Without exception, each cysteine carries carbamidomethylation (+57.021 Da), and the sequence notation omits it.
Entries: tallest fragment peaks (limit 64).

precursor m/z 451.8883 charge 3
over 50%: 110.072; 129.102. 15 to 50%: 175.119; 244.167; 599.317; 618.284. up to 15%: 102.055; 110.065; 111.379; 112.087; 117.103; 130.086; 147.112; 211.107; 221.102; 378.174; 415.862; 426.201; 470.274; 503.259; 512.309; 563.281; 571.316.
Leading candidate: RLEAEHDEAQR
Match confidence: 99%
Modified residues: none; Theoretical neutral mass: 1352.6433 Da; Error: -0.2 ppm; Matched intensity: 63%; Cleavages seen: 5 of 10; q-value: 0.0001; Taxon: Myxococcus xanthus
Matched peaks:
y1	175.119
y4	503.259
y5	618.284
y6^2+	378.174
b4	470.274
b5	599.317
b7^2+	426.201
a5	571.316
imm. E	102.055
imm. H	110.072
imm. R-17	112.087

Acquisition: The sample under study is from Myxococcus xanthus DK 1622. The sample: strain: DK1622 derivative. Cleaved with trypsin. Data were collected on Q Exactive.